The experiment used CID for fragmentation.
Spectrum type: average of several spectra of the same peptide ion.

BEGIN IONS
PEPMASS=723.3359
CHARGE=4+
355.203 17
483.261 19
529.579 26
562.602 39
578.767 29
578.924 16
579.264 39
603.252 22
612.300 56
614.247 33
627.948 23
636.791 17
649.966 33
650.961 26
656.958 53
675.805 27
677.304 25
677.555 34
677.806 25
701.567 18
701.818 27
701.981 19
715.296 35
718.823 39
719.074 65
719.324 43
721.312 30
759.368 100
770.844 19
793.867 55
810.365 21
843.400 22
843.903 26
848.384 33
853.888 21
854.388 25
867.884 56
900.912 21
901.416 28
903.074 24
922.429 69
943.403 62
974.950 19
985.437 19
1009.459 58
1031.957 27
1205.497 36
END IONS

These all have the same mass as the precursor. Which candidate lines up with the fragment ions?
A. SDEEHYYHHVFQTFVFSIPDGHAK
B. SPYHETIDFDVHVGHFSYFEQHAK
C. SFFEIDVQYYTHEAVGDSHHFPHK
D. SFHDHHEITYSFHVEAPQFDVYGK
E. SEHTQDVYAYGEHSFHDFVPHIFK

B: SPYHETIDFDVHVGHFSYFEQHAK. Matched b and y ions by option: 1 for A, 27 for B, 0 for C, 1 for D and 0 for E.

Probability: 0.99
What each peak is:
355.203 y(3)
483.261 y(4)
529.579 y(13) 3+
562.602 y(14) 3+
578.767 y(9) 2+
578.924 b(15) 3+
579.264 y(9) 2+ isotope
603.252 b(10) 2+
612.300 y(5)
614.247 b(5)
627.948 b(16) 3+
649.966 y(16) 3+
656.958 b(17) 3+
675.805 y(11) 2+
677.304 y(22) 4+
677.555 y(22) 4+ isotope
677.806 y(22) 4+ 2nd isotope
701.567 y(23) 4+
701.818 y(23) 4+ isotope
715.296 b(6)
718.823 parent-H2O 4+
719.074 parent-NH3 4+
719.324 parent-NH3 4+ isotope
721.312 b(12) 2+
759.368 y(6)
770.844 b(13) 2+
793.867 y(13) 2+
810.365 b(7)-H2O
843.400 y(14) 2+
843.903 y(14) 2+ isotope
848.384 y(21) 3+
867.884 b(15) 2+
900.912 y(15) 2+
901.416 y(15) 2+ isotope
922.429 y(7)
943.403 b(8)
1009.459 y(8)
1031.957 y(17) 2+
1205.497 b(10)